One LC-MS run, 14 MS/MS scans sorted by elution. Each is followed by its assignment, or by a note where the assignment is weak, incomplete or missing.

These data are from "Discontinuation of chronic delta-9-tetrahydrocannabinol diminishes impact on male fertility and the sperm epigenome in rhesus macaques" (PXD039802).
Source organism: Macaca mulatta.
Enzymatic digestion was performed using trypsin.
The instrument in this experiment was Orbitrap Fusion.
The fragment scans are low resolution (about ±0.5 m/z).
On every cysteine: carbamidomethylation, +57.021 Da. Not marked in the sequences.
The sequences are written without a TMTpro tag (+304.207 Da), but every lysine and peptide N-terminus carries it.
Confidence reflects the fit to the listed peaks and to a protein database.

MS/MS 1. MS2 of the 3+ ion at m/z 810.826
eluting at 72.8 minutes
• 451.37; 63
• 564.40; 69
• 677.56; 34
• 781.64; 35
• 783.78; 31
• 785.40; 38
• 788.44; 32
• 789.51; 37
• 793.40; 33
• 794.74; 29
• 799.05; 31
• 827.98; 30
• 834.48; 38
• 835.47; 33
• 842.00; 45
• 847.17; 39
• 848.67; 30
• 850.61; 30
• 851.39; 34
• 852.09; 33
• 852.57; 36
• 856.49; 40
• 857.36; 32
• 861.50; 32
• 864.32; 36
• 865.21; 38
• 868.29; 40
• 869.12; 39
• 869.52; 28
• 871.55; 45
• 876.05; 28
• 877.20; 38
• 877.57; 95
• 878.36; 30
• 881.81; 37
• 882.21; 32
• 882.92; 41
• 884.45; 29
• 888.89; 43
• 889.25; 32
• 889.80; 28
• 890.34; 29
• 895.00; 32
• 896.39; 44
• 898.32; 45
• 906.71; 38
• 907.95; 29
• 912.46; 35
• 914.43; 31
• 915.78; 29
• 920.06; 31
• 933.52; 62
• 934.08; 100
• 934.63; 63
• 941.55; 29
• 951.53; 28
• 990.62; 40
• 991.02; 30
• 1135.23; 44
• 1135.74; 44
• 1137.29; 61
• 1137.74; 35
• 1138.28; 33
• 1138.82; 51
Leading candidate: IKPSLGSGSCSALIK
Assignment confidence: highly likely, 90%
PTMs: only the fixed ones
Chemical formula: C89[13C]21H191N21[15N]6O30S
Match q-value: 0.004
Fragment ions:
y1 451.37
y2 564.40
y3 677.56
b11^2+ 842.00
b2 850.61
b12^2+ 877.57
b13^2+ 934.08
b14^2+ 990.62

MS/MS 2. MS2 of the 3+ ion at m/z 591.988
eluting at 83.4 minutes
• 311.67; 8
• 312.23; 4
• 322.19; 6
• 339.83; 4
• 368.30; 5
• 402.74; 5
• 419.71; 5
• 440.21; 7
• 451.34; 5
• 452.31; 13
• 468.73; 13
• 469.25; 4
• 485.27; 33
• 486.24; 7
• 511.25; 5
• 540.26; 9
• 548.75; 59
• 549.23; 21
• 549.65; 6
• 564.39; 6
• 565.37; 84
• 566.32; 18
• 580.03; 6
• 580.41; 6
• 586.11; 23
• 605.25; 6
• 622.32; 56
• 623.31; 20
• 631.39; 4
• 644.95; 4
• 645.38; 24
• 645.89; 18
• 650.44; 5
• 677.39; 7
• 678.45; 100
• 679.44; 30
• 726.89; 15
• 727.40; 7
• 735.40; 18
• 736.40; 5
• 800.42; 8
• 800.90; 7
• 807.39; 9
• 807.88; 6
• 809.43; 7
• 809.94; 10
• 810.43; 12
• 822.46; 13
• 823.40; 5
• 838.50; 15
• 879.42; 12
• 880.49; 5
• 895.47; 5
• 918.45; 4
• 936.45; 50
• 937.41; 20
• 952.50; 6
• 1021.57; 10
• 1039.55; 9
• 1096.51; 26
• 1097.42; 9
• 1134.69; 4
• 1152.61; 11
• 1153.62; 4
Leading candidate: FLICGGSIHYFR
Assignment confidence: almost certain, 99%
PTMs: only the fixed ones
Chemical formula: C77[13C]7H125N19[15N]2O19S
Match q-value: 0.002
Fragment ions:
y4^2+ 311.67
y2 322.19
y5^2+ 368.30
y6-H2O^2+ 402.74
y7^2+ 440.21
b1 452.31
y8^2+ 468.73
y3 485.27
y3 iso1 486.24
b7-H2O^2+ 511.25
y9^2+ 548.75
b2 565.37
b2 iso1 566.32
parent-H2O^3+ 586.11
y4 622.32
y4 iso1 623.31
b9^2+ 645.38
a3 650.44
b3 678.45
b3 iso1 679.44
b10^2+ 726.89
y5 735.40
y5 iso1 736.40
b11^2+ 800.42
y6 822.46
y6 iso1 823.40
b4 838.50
y7 879.42
y7 iso1 880.49
b5 895.47
y8-H2O 918.45
y8 936.45
y8 iso1 937.41
b6 952.50
b7-H2O 1021.57
b7 1039.55
y9 1096.51
y9 iso1 1097.42
b8-H2O 1134.69
b8 1152.61
b8 iso1 1153.62

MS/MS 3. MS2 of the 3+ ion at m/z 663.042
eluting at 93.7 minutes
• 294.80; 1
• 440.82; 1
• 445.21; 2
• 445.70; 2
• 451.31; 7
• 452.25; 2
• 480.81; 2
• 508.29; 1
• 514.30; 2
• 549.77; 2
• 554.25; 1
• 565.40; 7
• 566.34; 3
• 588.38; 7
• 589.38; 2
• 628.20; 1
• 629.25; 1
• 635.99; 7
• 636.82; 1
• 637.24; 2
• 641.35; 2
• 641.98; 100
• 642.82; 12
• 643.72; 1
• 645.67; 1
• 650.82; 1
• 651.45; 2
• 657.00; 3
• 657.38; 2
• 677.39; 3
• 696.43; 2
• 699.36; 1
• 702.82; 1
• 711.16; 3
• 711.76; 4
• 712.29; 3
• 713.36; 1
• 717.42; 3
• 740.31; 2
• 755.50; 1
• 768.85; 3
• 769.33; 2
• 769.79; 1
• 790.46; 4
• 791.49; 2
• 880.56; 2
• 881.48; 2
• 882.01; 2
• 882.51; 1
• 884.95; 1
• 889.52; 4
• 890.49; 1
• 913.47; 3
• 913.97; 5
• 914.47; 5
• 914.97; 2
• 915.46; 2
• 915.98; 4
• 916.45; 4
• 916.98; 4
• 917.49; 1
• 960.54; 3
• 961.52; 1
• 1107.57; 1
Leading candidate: LVAEEGGFAVVCK
Assignment confidence: highly likely, 85%
PTMs: only the fixed ones
Chemical formula: C77[13C]14H149N17[15N]4O25S
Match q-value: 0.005
Fragment ions:
y1 451.31
y1 iso1 452.25
b3 588.38
b3 iso1 589.38
y9^2+ 635.99
b4 717.42
b12^2+ 768.85
y5 880.56
b7 960.54
b7 iso1 961.52

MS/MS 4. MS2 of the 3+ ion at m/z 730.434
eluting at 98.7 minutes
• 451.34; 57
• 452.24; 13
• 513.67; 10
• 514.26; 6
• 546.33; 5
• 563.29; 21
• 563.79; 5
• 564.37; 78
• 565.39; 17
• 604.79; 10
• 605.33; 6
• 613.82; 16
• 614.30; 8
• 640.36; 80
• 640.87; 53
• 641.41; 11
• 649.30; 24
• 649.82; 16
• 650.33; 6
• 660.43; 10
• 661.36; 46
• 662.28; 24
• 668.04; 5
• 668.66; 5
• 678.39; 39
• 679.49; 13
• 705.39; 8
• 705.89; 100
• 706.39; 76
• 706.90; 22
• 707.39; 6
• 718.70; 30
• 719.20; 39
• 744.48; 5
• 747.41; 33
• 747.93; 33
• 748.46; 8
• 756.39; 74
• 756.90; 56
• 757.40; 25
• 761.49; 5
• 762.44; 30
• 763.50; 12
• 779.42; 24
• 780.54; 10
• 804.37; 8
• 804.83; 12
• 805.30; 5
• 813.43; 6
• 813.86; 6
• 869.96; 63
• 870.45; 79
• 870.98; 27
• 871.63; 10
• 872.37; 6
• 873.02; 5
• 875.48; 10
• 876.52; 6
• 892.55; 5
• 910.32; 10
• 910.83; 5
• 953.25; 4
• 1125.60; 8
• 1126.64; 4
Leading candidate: YLGPQYVTAITNLK
Assignment confidence: almost certain, 99%
PTMs: only the fixed ones
Chemical formula: C90[13C]14H167N19[15N]4O27
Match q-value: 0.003
Fragment ions:
y1 451.34
y1 iso1 452.24
y2-H2O 546.33
b7^2+ or b2-H2O 563.29
y2 564.37
y2 iso1 565.39
b8-H2O^2+ 604.79
b8^2+ 613.82
b9-H2O^2+ 640.36
b9^2+ 649.30
y3-H2O 660.43
y3 678.39
y3 iso1 679.49
b10^2+ 705.89
b11-H2O^2+ 747.41
b11^2+ 756.39
y4-H2O 761.49
y4 779.42
y4 iso1 780.54
b12^2+ 813.43
b13^2+ 870.45
y5-NH3 875.48
y5-NH3 iso1 876.52
y5 892.55
b7 1125.60
b7 iso1 1126.64

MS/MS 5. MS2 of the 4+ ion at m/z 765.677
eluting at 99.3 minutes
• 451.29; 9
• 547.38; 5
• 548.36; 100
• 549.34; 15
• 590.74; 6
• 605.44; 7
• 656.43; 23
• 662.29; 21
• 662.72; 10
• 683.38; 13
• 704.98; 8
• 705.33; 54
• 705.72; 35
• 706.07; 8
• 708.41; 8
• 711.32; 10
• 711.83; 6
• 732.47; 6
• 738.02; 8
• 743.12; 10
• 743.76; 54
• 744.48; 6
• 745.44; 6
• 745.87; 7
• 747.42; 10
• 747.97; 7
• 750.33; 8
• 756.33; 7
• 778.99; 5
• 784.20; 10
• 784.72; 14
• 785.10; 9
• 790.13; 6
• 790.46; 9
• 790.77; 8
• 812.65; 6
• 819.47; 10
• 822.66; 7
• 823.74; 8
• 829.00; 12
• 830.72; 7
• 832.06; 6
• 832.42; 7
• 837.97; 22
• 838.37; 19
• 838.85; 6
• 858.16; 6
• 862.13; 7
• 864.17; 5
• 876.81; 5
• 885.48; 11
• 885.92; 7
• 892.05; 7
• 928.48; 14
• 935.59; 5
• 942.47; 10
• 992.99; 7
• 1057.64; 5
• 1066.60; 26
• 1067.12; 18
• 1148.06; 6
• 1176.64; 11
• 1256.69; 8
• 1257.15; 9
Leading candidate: TDKELAVQYLNTFYGCPK
Assignment confidence: almost certain, 99%
PTMs: only the fixed ones
Chemical formula: C121[13C]21H222N26[15N]6O39S
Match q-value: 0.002
Protein match: 72 kDa type IV collagenase (MMP2, H9Z1R6)
Fragment ions:
y1 451.29
y2 548.36
y2 iso1 549.34
b7^2+ 683.38
y3 708.41
y4-H2O or b8^2+ 747.42
y10^2+ 784.20
b9^2+ 829.00
b10^2+ or y17^3+ 885.48
y5 928.48
b3-H2O 935.59
b11^2+ 942.47
b12^2+ 992.99
b13^2+ 1066.60
b14^2+ 1148.06
y7 1176.64
b16^2+ 1257.15

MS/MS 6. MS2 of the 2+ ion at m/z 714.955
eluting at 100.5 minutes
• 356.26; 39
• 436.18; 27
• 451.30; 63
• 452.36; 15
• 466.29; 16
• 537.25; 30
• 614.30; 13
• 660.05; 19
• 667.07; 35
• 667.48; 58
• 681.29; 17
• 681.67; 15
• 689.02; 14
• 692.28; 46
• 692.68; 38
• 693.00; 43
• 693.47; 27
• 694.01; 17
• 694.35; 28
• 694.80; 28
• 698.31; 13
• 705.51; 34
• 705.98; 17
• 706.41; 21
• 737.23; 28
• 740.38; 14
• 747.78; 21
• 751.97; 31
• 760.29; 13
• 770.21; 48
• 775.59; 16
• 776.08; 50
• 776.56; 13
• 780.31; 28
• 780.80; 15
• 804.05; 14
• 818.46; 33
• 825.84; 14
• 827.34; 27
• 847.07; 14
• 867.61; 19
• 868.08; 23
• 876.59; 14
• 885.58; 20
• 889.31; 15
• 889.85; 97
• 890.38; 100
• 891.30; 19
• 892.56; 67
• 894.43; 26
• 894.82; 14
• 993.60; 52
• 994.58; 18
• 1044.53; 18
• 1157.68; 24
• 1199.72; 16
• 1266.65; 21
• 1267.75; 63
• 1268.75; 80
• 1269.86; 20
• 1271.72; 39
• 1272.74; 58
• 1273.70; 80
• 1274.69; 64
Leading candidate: MTPALLLLPR
Assignment confidence: highly likely, 90%
PTMs: only the fixed ones
Chemical formula: C60[13C]7H118N14[15N]2O15S
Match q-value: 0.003
Protein match: Muellerian-inhibiting factor (AMH, A0A5F8A0I7)
Fragment ions:
b1 436.18
b2 537.25
parent-H2O^2+ 705.98
b5 818.46
y8 892.56
y9 993.60
y9 iso1 994.58
b7 1044.53
b8 1157.68

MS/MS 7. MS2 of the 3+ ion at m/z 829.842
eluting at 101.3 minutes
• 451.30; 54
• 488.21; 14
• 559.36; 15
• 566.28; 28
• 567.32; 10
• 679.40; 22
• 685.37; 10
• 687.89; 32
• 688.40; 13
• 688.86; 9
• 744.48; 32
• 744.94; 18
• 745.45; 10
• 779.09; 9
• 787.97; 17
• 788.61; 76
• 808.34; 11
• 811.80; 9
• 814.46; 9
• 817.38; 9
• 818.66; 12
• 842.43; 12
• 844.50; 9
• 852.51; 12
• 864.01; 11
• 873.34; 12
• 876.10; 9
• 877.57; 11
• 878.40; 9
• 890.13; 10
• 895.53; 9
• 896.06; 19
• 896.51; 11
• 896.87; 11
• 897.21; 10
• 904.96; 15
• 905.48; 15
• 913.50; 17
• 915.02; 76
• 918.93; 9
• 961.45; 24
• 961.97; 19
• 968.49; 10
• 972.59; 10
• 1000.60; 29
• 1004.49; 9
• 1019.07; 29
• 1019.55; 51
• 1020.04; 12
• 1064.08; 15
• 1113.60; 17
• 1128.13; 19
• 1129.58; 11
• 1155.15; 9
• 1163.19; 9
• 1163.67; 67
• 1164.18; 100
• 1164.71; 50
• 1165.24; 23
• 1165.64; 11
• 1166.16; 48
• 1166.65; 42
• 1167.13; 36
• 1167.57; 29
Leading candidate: GPLLKQELSSFIDK
Assignment confidence: almost certain, 99%
PTMs: only the fixed ones
Chemical formula: C96[13C]21H194N20[15N]6O31
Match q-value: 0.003
Protein match: Vitamin D-binding protein (GC, F6WR51)
Fragment ions:
y1 451.30
b5^2+ 559.36
y2 566.28
y2 iso1 567.32
y3 679.40
b4 685.37
b7^2+ 687.89
b8^2+ 744.48
b9-H2O^2+ 779.09
b9^2+ 787.97
y5-H2O 895.53
b11^2+ 904.96
y5 913.50
y6 1000.60
b13^2+ 1019.55
y13^2+ 1064.08
y7 1113.60

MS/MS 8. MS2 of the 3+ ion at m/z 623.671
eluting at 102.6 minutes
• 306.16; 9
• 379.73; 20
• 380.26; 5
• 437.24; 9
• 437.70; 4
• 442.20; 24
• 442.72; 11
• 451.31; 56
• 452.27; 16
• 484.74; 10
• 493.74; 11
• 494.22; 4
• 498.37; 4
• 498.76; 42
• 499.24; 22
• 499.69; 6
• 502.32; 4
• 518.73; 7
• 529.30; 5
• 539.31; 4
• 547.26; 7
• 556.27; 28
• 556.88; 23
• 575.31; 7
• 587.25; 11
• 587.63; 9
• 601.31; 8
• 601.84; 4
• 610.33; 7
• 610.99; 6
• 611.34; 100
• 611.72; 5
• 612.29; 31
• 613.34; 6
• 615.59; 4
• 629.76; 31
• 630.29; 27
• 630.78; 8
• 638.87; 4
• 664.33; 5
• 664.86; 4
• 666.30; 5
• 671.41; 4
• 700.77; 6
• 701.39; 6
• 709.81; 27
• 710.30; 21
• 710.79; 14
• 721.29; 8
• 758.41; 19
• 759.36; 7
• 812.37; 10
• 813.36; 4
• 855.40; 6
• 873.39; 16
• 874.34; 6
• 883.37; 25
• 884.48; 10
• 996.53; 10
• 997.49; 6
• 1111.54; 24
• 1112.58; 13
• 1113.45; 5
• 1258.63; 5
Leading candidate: FSSWALDFCK
Assignment confidence: more likely than not, 80%
Could also be: SFSWALDFCK (less likely, 15%)
Fragment ions for the first candidate:
y2^2+ 306.16
y3^2+ 379.73
y4^2+ 437.24
b5^2+ 442.20
y1 451.31
y5-H2O^2+ 484.74
y5^2+ 493.74
b6^2+ 498.76
y6^2+ 529.30
b2 539.31
b7-H2O^2+ 547.26
b7^2+ 556.27
y2 611.34
b8^2+ 629.76
b9^2+ 710.30
y3 758.41
y3 iso1 759.36
b4 812.37
b4 iso1 813.36
y4-H2O 855.40
y4 873.39
y4 iso1 874.34
b5 883.37
b5 iso1 884.48
b6 996.53
b6 iso1 997.49
b7 1111.54
b7 iso1 1112.58
b8 1258.63

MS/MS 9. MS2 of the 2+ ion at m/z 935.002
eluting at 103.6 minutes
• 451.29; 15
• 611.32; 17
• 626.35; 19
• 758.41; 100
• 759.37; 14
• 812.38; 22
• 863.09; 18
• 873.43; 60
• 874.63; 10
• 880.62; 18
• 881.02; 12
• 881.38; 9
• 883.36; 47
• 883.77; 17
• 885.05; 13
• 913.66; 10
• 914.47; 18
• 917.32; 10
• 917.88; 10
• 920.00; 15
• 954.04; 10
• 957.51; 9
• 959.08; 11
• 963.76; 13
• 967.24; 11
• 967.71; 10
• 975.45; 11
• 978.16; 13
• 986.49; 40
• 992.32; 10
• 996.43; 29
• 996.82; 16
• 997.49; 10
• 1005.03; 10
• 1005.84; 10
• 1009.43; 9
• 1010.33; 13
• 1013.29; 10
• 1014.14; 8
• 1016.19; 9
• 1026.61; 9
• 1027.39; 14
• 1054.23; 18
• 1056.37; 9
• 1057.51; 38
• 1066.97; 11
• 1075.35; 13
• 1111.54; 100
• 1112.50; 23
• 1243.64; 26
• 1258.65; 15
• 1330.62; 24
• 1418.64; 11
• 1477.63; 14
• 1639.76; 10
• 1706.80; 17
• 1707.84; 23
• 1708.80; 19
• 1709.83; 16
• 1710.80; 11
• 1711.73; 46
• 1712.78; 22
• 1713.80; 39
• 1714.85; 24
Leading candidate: FSSWALDFCK
Assignment confidence: more likely than not, 75%
Could also be: SFSWALDFCK (less likely, 10%)
Fragment ions for the first candidate:
y1 451.29
y2 611.32
b3 626.35
y3 758.41
y3 iso1 759.37
b4 812.38
y4 873.43
y4 iso1 874.63
b5 883.36
y5 986.49
b6 996.43
y6 1057.51
b7 1111.54
b7 iso1 1112.50
y7 1243.64
b8 1258.65
y8 1330.62
b9 1418.64

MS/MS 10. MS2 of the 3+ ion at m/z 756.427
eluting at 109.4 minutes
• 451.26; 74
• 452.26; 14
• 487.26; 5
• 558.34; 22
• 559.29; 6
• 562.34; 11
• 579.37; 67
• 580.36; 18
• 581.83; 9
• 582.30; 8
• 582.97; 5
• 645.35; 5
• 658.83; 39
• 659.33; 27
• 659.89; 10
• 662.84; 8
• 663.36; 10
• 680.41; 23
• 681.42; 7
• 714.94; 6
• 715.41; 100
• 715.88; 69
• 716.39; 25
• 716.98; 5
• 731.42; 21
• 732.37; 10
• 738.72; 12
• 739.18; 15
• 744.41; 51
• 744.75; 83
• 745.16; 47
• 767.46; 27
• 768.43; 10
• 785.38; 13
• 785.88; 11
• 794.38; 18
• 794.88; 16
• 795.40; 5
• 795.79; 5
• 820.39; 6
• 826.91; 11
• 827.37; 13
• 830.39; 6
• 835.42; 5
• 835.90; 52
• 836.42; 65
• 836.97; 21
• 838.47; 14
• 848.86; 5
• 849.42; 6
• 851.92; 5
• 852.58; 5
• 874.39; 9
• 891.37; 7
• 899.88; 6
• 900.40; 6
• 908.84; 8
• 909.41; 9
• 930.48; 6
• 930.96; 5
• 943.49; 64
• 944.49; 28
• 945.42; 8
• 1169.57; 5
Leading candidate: TYNFLPEFLASTQK
Assignment confidence: almost certain, 99%
PTMs: only the fixed ones
Chemical formula: C94[13C]14H165N19[15N]4O29
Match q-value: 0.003
Fragment ions:
y1 451.26
y1 iso1 452.26
y2-NH3 562.34
y2 579.37
y2 iso1 580.36
b8^2+ 658.83
y9^2+ 662.84
y3 680.41
y3 iso1 681.42
b9^2+ 715.41
y4 767.46
y4 iso1 768.43
b11-H2O^2+ 785.38
b11^2+ 794.38
y5-H2O 820.39
b4 830.39
b12-H2O^2+ 835.90
y5 838.47
b13^2+ 909.41
b5 943.49
b5 iso1 944.49
b7 1169.57

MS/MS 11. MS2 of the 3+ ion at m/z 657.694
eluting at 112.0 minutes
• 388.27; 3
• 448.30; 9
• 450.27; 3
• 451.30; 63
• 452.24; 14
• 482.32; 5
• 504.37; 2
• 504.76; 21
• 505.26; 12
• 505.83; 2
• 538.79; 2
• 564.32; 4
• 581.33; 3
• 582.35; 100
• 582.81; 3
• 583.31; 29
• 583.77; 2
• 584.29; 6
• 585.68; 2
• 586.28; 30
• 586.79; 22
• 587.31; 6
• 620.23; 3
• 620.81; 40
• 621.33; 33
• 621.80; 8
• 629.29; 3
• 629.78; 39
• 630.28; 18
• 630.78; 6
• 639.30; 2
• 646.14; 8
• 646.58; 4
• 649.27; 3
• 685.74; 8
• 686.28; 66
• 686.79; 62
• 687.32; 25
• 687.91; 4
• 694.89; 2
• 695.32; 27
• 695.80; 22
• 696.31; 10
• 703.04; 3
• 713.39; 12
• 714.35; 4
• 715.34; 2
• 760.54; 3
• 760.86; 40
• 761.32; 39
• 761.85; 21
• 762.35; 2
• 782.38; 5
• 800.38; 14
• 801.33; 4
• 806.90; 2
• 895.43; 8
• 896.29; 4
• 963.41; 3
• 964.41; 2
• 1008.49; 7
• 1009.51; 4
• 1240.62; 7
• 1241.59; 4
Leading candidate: TDFNILYSMMK
Assignment confidence: almost certain, 99%
PTMs: only the fixed ones
Chemical formula: C77[13C]14H145N15[15N]4O24S2
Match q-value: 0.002
Protein match: alpha-1,6-mannosyl-glycoprotein 6-beta-N-acetylglucosaminyltransferase (MGAT5, G7NB12)
Fragment ions:
b5^2+ 448.30
y1 451.30
y1 iso1 452.24
y5^2+ 482.32
b6^2+ 504.76
y6^2+ 538.79
y2-H2O 564.32
y2 582.35
b7^2+ 586.28
b8-H2O^2+ 620.81
b8^2+ 629.78
b9-H2O^2+ 686.28
b9^2+ 695.80
y3 713.39
y3 iso1 714.35
b10^2+ 760.86
y4 800.38
y4 iso1 801.33
b5 895.43
b5 iso1 896.29
y5 963.41
b6 1008.49
b6 iso1 1009.51
b8-H2O 1240.62

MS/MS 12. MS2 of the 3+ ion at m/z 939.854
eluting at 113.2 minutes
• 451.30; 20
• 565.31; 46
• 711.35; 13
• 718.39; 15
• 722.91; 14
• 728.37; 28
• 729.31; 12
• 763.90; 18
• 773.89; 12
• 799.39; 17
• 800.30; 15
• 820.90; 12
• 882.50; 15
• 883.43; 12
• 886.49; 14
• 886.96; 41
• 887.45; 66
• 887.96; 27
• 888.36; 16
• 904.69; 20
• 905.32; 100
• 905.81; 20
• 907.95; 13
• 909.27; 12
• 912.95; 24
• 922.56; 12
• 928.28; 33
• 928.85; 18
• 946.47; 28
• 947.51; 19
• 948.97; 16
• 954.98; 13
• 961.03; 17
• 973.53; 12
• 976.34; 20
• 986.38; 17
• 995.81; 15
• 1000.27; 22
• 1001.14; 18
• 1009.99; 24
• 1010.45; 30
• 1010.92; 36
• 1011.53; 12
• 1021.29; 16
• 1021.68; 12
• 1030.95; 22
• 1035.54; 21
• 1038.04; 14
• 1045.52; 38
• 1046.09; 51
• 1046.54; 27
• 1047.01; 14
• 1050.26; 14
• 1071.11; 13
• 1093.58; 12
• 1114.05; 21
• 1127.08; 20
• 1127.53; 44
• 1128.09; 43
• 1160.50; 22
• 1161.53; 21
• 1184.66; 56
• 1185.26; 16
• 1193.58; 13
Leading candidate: HYLPLSSILDTLDVM[+15.9949]AYNK
Assignment confidence: almost certain, 99%
PTMs: oxidation on M15
Chemical formula: C116[13C]14H207N25[15N]4O37S
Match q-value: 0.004
Fragment ions:
y1 451.30
y2 565.31
y3-NH3 711.35
b3 718.39
b10^2+ 722.91
y3 728.37
y3 iso1 729.31
y4 799.39
b13^2+ 887.45
y5 946.47
y5 iso1 947.51
b15^2+ 1009.99
y6 1045.52
b17^2+ 1127.53
y7 1160.50

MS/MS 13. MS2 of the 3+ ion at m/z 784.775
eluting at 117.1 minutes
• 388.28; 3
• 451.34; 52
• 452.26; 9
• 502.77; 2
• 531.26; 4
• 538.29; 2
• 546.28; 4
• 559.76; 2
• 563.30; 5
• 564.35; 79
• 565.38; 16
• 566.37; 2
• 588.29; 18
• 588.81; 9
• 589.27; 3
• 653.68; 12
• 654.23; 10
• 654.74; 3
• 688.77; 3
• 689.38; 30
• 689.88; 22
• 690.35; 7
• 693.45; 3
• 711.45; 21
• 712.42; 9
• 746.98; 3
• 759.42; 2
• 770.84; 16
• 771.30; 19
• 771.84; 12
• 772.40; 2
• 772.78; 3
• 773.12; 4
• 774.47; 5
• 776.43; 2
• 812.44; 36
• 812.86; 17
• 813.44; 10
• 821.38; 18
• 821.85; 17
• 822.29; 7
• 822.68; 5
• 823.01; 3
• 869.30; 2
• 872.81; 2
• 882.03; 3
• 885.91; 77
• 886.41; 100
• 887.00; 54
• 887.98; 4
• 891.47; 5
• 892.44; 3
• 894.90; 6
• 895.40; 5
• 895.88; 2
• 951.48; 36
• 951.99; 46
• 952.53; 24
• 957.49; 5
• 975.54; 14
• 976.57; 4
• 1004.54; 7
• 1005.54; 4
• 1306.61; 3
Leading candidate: VNEMIIGGGMAYTFLK
Assignment confidence: almost certain, 99%
PTMs: only the fixed ones
Chemical formula: C95[13C]14H176N20[15N]4O28S2
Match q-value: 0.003
Fragment ions:
y1 451.34
y1 iso1 452.26
b8^2+ 559.76
y2 564.35
y2 iso1 565.38
b9^2+ 588.29
b10^2+ 653.68
b11^2+ 689.38
y3-H2O 693.45
y3 711.45
y3 iso1 712.42
b12^2+ 771.30
y4 812.44
b13-H2O^2+ or b13-NH3^2+ 812.86
b13^2+ 821.38
b14-H2O^2+ 885.91
b5 891.47
b5 iso1 892.44
b14^2+ 894.90
b15^2+ 951.99
y5-H2O 957.49
y5 975.54
b6 1004.54
b6 iso1 1005.54
b10 1306.61

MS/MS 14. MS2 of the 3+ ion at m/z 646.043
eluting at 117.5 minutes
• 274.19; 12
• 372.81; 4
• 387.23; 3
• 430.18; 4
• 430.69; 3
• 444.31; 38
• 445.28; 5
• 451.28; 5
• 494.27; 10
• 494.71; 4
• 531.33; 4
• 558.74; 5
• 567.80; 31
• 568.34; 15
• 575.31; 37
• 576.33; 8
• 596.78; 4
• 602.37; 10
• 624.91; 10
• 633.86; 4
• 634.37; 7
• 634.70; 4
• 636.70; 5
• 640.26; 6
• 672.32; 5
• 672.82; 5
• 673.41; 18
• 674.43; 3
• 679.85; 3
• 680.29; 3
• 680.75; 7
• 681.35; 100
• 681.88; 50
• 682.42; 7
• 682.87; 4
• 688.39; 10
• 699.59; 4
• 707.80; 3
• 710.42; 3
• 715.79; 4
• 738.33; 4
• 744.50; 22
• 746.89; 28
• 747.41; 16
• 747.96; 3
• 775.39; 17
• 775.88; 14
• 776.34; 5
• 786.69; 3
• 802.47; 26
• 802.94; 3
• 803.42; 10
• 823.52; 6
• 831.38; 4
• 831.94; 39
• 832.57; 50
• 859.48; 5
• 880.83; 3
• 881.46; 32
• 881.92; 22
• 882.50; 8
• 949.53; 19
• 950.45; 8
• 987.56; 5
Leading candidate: LLAAADQFNIMGIVR
Assignment confidence: almost certain, 99%
PTMs: only the fixed ones
Chemical formula: C81[13C]7H147N21[15N]2O23S
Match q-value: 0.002
Protein match: Kelch-like protein 10 (KLHL10, G7NIJ7)
Fragment ions:
y2 274.19
y3 387.23
y4 444.31
y4 iso1 445.28
b7^2+ 494.27
b2 531.33
b8^2+ 567.80
y5 575.31
y5 iso1 576.33
y10^2+ 596.78
b3 602.37
b9^2+ 624.91
b4 673.41
b4 iso1 674.43
b10^2+ 681.35
y6 688.39
b5 744.50
b11^2+ 746.89
b12^2+ 775.39
y7 802.47
b13^2+ 831.94
b6 859.48
b14^2+ 881.46
y8 949.53
y8 iso1 950.45
b7 987.56